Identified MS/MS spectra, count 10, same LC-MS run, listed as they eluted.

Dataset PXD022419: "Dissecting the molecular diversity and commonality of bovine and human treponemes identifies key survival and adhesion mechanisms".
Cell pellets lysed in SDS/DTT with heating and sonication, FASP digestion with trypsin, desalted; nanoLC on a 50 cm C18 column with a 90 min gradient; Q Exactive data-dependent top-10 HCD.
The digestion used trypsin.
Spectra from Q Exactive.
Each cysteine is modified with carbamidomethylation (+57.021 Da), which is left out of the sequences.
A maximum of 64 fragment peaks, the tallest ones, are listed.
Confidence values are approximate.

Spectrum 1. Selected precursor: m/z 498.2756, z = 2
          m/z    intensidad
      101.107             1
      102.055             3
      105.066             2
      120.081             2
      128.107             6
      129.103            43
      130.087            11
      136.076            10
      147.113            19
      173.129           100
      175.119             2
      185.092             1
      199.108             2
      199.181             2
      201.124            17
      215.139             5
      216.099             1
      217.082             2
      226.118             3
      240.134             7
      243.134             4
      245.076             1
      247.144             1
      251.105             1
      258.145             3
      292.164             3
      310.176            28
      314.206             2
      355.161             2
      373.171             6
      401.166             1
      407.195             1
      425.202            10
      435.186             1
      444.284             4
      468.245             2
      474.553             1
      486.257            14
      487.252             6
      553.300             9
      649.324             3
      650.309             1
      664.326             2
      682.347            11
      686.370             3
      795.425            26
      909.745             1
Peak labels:
147.11 → y1+
310.18 → y2+
425.20 → y3+
553.30 → y4+
682.35 → y5+
795.43 → y6+
201.12 → b2+
314.21 → b3+
686.37 → b6+
129.10 → y1-H2O+
130.09 → y1-NH3+
292.16 → y2-H2O+
407.20 → y3-H2O+
664.33 → y5-H2O+
173.13 → a2+
215.14 → internal LE-CO
240.13 → internal EK-H2O
243.13 → internal LE
258.15 → internal EK
355.16 → internal EKD-H2O
373.17 → internal EKD
486.26 → internal LEKD
101.11 → immonium K
102.06 → immonium E
136.08 → immonium Y
Candidate: SILEKDYK
Match confidence: 99%
Modified residues: none
Protein match: Small ribosomal subunit protein uS13 (rpsM, A0A0B7H2R0)
Order not shown by the fragments: S1-I2

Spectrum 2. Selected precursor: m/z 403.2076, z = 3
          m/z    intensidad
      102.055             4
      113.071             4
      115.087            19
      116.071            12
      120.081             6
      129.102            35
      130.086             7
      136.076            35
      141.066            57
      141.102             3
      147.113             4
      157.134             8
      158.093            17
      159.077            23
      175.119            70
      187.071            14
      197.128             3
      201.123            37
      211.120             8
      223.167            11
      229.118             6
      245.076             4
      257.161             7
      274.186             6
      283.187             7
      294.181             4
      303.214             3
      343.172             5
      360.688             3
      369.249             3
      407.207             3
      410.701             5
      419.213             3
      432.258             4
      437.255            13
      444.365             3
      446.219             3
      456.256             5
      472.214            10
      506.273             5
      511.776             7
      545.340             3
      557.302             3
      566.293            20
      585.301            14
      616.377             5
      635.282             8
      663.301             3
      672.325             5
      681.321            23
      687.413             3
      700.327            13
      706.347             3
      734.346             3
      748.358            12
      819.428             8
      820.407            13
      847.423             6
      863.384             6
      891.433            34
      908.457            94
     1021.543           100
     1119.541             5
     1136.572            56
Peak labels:
175.12 → y1+
274.19 → y2+
437.26 → y3+
566.29 → y4+
681.32 → y5+
419.21 → y6++
908.46 → y7+
1021.54 → y8+
1136.57 → y9+
187.07 → b2+
158.09 → y1-NH3+
257.16 → y2-NH3+
410.70 → y6-NH3++
891.43 → y7-NH3+
446.22 → y7-NH3++
1119.54 → y9-NH3+
159.08 → a2+
201.12 → internal DI-CO
229.12 → internal DI
245.08 → internal DE
343.17 → internal ARD
456.26 → internal DIAR
472.21 → internal ARDE
102.06 → immonium E
136.08 → immonium Y
Candidate: ADIARDEYVR
Match confidence: 99%
Modified residues: none
Order not shown by the fragments: none

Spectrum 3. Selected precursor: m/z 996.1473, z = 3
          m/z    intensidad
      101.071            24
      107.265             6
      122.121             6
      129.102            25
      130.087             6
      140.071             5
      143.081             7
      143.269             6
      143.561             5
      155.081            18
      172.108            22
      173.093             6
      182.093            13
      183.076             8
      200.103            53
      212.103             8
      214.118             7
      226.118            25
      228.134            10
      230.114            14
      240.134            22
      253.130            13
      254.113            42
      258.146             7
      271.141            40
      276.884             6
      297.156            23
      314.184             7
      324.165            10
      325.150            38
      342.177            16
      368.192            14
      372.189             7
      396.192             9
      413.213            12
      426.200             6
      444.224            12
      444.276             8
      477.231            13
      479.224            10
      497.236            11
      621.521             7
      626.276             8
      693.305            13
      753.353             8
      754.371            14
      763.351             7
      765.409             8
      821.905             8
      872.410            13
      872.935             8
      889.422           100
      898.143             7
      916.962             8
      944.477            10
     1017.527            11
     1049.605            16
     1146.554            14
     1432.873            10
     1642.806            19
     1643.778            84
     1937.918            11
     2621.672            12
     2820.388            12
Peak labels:
477.23 → y4+
693.31 → y6+
889.42 → y8+
1017.53 → y9+
1146.55 → y10+
1642.81 → y15+
821.91 → y15++
200.10 → b2+
271.14 → b3+
342.18 → b4+
413.21 → b5+
872.41 → b9+
129.10 → y1-H2O+
130.09 → y1-NH3+
258.15 → y2-H2O+
173.09 → y3-H2O++
230.11 → y4-H2O++
182.09 → b2-H2O+
183.08 → b2-NH3+
253.13 → b3-H2O+
254.11 → b3-NH3+
324.17 → b4-H2O+
325.15 → b4-NH3+
396.19 → b5-NH3+
497.24 → b6-NH3+
626.28 → b7-NH3+
753.35 → b8-H2O+
101.07 → a1+
172.11 → a2+
314.18 → a4+
143.08 → internal AA
214.12 → internal AAA
228.13 → internal VQ
240.13 → internal PAA
368.19 → internal PAAQ
372.19 → internal GSVQ
Candidate: QAAAATEQTGSVQTPAAQEEKPVSENSEK
Match confidence: 90%
Modified residues: none
Protein match: Ion-translocating oxidoreductase complex subunit E (rnfE, A0A0B7GRE1)
Order not shown by the fragments: Q1-A2, T6-T9, G10-T14, P15-E19, P22-V23, S24-E25, N26-K29

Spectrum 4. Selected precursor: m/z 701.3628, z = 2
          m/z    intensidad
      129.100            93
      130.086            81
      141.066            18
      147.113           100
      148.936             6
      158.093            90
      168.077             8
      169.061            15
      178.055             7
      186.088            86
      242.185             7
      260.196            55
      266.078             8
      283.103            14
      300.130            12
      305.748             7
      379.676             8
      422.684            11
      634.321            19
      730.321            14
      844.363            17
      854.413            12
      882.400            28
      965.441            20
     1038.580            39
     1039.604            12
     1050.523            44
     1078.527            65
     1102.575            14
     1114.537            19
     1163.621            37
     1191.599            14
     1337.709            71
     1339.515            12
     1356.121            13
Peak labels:
147.11 → y1+
260.20 → y2+
1102.58 → y9+
186.09 → b2+
300.13 → b3+
882.40 → b8+
130.09 → y1-NH3+
242.19 → y2-H2O+
168.08 → b2-H2O+
169.06 → b2-NH3+
283.10 → b3-NH3+
965.44 → b9-CH4SO+
1078.53 → b10-CH4SO+
158.09 → a2+
854.41 → a8+
730.32 → internal PERAEM(ox)
Candidate: NANPERAEM(ox)LLK
Match confidence: 90%
Modified residues: oxidation on M9
Order not shown by the fragments: N1-A2, P4-E8, M9-L10

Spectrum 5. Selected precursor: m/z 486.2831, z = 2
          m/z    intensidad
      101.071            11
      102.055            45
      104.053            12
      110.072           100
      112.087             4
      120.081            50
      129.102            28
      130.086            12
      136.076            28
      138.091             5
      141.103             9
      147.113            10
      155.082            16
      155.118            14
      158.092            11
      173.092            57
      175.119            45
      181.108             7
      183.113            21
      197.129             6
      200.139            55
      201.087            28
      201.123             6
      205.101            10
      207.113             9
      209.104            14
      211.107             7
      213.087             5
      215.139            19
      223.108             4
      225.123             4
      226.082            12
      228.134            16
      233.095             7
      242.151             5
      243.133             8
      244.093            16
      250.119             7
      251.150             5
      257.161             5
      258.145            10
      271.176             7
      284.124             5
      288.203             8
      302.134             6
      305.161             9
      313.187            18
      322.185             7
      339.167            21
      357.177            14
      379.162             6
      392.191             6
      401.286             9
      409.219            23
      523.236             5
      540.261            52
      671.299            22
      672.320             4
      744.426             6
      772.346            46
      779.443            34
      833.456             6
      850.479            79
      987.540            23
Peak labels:
147.11 → y1+
744.43 → y6+
228.13 → b2+
357.18 → b3+
129.10 → y1-H2O+
130.09 → y1-NH3+
257.16 → y2-H2O+
258.15 → y2-NH3+
211.11 → b2-NH3+
339.17 → b3-H2O+
200.14 → a2+
101.07 → immonium Q
102.06 → immonium E
Candidate: NLELNLQK
Match confidence: 85%
Lower-ranked matches: anything else, probability 15%
Modified residues: none
Protein match: Uncharacterized protein (FUT82_06750, A0A0B7GW28)
Order not shown by the fragments: N1-L2, L4-Q7
Likely co-fragmented peptide: AETMMSFR/2 at m/z 486.72, with y1+ 175.12, b2+ 201.09, b3+ 302.13, y2+ 322.19, y3+ 409.22, y4+ 540.26, y5+ 671.30, y6+ 772.35

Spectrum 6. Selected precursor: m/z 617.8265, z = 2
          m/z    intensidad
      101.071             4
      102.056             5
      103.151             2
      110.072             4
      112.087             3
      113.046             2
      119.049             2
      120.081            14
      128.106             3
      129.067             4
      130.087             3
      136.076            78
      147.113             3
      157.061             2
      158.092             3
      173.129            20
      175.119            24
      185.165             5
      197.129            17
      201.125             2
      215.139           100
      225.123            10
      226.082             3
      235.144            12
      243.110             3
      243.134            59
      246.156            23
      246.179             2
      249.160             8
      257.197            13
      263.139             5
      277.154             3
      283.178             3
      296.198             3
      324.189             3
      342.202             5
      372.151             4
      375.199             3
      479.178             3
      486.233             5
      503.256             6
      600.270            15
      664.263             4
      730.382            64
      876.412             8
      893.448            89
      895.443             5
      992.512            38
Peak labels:
175.12 → y1+
246.16 → y2+
375.20 → y3+
503.26 → y4+
730.38 → y6+
893.45 → y7+
992.51 → y8+
243.13 → b2+
342.20 → b3+
158.09 → y1-NH3+
486.23 → y4-NH3+
600.27 → y5-NH3+
225.12 → b2-H2O+
324.19 → b3-H2O+
102.06 → a1+
215.14 → a2+
235.14 → internal VY-CO
243.11 → internal NQ
249.16 → internal YL-CO
263.14 → internal VY
277.15 → internal YL
372.15 → internal NQE
101.07 → immonium Q
112.09 → immonium R-NH3
136.08 → immonium Y
Candidate: ELVYLNQEAR
Match confidence: 99%
Modified residues: none
Order not shown by the fragments: E1-L2, L5-N6

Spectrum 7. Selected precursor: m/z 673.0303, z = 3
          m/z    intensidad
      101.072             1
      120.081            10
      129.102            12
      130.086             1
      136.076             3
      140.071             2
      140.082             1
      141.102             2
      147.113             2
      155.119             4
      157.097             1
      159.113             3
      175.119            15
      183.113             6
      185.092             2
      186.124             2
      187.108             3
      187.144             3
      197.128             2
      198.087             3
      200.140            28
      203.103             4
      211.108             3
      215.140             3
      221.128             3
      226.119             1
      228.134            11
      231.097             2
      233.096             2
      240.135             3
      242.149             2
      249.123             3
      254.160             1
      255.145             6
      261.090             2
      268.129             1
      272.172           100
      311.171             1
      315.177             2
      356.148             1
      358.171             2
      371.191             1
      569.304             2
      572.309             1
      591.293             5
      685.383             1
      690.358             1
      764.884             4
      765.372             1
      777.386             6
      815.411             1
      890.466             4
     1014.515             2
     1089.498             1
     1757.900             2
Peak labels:
175.12 → y1+
272.17 → y2+
591.29 → y5+
690.36 → y6+
777.39 → y7+
890.47 → y8+
228.13 → b2+
1014.52 → b11+
254.16 → y2-H2O+
255.15 → y2-NH3+
211.11 → b2-NH3+
268.13 → b3-NH3+
200.14 → a2+
129.10 → internal VG-CO
157.10 → internal VG
159.11 → internal SV-CO
186.12 → internal GK
187.11 → internal SV
187.14 → internal TI-CO
197.13 → internal TI-H2O
215.14 → internal TI
242.15 → internal AIG
358.17 → internal GGKD
120.08 → immonium F
Candidate: NLGSAIGGKDTILSVGFDPR
Match confidence: 90%
Modified residues: none
Order not shown by the fragments: N1-L2, G3-T11, G16-D18

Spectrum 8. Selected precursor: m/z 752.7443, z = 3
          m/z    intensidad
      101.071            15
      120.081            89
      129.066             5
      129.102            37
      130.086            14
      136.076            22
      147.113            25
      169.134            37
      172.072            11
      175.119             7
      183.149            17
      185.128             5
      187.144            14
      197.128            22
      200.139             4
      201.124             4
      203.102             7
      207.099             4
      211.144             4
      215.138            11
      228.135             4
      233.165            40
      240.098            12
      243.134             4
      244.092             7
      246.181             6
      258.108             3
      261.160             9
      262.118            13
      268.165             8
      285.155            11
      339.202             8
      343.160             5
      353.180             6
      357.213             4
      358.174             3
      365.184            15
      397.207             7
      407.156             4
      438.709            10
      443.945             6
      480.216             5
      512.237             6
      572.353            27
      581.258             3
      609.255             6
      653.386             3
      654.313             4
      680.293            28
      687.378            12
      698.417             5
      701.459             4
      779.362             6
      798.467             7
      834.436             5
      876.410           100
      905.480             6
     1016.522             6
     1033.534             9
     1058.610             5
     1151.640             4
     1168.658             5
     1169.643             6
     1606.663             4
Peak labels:
147.11 → y1+
365.18 → y3+
480.22 → y4+
609.26 → y5+
680.29 → y6+
779.36 → y7+
876.41 → y8+
438.71 → y8++
357.21 → b3+
798.47 → b7+
1168.66 → b10+
129.10 → y1-H2O+
130.09 → y1-NH3+
339.20 → b3-H2O+
1151.64 → b10-NH3+
268.17 → internal PVA
343.16 → internal DLN
397.21 → internal PVAE
512.24 → internal PVAED
101.07 → immonium Q
Candidate: LKDLNLTIEQLVPVAEDSMK
Match confidence: 99%
Modified residues: none
Protein match: Alcohol dehydrogenase, iron-dependent (FUT82_01120, A0A0B7GWS6)
Order not shown by the fragments: L1-D3, L4-T7, I8-Q10, L11-V12, S18-M19

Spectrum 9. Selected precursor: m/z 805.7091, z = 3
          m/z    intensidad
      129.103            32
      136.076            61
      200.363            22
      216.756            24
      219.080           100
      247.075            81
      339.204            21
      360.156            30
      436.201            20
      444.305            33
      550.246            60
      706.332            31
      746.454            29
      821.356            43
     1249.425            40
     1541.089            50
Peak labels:
436.20 → y4+
550.25 → y5+
706.33 → y7+
821.36 → y8+
247.08 → b2+
360.16 → b3+
129.10 → y1-H2O+
219.08 → a2+
136.08 → immonium Y
Candidate: DMLIAM(ox)LYQDAAELDGVNSSDK
Match confidence: 90%
Modified residues: oxidation on M6
Protein match: FTR1 family iron permease (FUT82_07540, A0A0B7H0Z9)
Order not shown by the fragments: D1-M2, I4-L14, G16-V17, S19-K22

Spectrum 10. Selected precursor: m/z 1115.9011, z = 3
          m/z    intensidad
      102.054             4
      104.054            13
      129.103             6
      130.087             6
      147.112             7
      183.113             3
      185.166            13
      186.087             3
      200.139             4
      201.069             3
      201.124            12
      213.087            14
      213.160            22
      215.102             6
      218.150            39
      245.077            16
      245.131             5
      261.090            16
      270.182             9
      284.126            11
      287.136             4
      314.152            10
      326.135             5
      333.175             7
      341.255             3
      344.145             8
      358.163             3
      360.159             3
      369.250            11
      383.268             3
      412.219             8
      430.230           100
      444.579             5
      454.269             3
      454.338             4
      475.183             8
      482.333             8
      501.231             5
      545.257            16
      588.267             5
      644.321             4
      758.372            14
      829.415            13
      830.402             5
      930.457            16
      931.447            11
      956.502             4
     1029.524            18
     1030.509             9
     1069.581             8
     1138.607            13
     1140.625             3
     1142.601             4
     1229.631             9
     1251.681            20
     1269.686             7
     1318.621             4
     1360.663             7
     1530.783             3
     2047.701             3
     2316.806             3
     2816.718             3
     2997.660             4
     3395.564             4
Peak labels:
147.11 → y1+
218.15 → y2+
333.18 → y3+
430.23 → y4+
545.26 → y5+
644.32 → y6+
758.37 → y7+
829.42 → y8+
930.46 → y9+
1029.52 → y10+
1142.60 → y11+
1229.63 → y12+
1360.66 → y13+
213.16 → b2+
369.25 → b4+
482.33 → b5+
956.50 → b10+
1069.58 → b11+
1269.69 → b13+
129.10 → y1-H2O+
130.09 → y1-NH3+
200.14 → y2-H2O+
201.12 → y2-NH3+
412.22 → y4-H2O+
314.15 → y6-NH3++
1138.61 → b12-H2O+
1251.68 → b13-H2O+
185.17 → a2+
341.26 → a4+
454.34 → a5+
186.09 → internal AN
213.09 → internal DP
215.10 → internal VD
245.08 → internal DE
245.13 → internal LM
261.09 → internal ME
270.18 → internal LVG
284.13 → internal PDA
287.14 → internal TAN
326.14 → internal EVD-H2O
344.15 → internal EVD
358.16 → internal DEI
360.16 → internal MEV
383.27 → internal LVGI
475.18 → internal MEVD
102.05 → immonium E
104.05 → immonium M
Candidate: VLVGISGSENLSLMEVDEIMSIVTANVDPDAK
Match confidence: 98%
Modified residues: none
Protein match: Cell division protein FtsZ (ftsZ, A0A0B7GQU0)
Order not shown by the fragments: V1-L2, V3-G4, S6-N10, S12-L13, M14-I19